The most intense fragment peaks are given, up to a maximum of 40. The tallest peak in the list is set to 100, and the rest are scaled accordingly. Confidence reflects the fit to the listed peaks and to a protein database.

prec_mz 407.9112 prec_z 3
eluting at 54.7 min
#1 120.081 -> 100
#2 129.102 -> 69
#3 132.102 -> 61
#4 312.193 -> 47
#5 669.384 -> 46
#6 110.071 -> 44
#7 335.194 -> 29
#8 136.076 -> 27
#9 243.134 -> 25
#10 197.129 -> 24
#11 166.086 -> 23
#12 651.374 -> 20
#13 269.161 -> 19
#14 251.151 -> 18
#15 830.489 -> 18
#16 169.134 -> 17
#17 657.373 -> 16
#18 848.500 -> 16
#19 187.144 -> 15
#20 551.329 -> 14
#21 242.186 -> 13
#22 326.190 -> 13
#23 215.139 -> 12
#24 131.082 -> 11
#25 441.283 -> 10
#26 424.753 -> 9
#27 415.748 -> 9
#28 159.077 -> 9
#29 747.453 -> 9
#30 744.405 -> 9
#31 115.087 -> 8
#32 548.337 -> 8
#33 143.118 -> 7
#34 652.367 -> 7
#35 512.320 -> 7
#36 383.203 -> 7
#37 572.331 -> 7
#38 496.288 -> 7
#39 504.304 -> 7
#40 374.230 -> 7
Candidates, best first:
1. AKHLTPVTLEL 90%
Modifications: none; Elemental formula: C56H96N14O16; Intensity explained: 31%; Bond coverage: 4 of 10; Measured neutral mass: 1220.712 Da
Peak identities:
110.071,Imm-H
132.102,y1
243.134,y2-H2O
312.193,int LTP
374.230,y3
415.748,b8-H2O 2+
424.753,b8 2+
551.329,b5
747.453,b7
830.489,b8-H2O
848.500,b8

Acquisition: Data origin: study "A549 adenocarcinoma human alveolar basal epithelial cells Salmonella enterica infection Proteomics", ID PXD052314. The study's record names Escherichia coli and Homo sapiens. The sample: strain: A549; material: cells. Which protease was used? None; the peptides were measured undigested. Acquisition: HCD on Orbitrap Exploris 480.